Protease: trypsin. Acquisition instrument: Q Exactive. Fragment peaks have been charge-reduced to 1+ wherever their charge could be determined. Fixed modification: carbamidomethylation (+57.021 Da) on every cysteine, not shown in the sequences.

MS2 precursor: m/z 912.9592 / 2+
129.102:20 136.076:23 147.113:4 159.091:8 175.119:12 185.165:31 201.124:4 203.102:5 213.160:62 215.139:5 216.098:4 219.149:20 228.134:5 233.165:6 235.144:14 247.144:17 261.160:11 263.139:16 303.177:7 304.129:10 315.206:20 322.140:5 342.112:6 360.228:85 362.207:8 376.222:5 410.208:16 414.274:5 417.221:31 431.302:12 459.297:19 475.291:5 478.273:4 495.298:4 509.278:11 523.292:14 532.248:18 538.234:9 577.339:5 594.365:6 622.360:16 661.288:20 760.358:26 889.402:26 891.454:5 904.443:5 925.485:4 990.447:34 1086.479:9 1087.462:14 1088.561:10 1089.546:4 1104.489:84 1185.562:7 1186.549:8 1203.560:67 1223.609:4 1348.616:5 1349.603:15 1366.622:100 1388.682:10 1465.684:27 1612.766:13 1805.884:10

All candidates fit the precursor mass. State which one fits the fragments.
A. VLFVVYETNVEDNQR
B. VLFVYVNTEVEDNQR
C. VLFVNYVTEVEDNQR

B, i.e. VLFVYVNTEVEDNQR. The b and y ions that match come to 13 for A, 17 for B and 14 for C.

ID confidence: 0.99
Fragment assignments:
136.076  imm. Y
175.119  y1
185.165  a2
213.160  b2
216.098  internal NT
219.149  internal FV-CO
233.165  internal LF-CO
235.144  internal VY-CO
247.144  internal FV
261.160  internal LF
263.139  internal VY
303.177  y2
360.228  b3
362.207  internal VYV
410.208  internal FVY
417.221  y3
431.302  a4
459.297  b4
509.278  internal FVYV
523.292  internal LFVY
532.248  y4
594.365  a5
622.360  b5
661.288  y5
760.358  y6
889.402  y7
904.443  p-NH3 2+
990.447  y8
1086.479  y9-H2O
1087.462  y9-NH3
1104.489  y9
1203.560  y10
1348.616  y11-H2O
1349.603  y11-NH3
1366.622  y11
1465.684  y12
1612.766  y13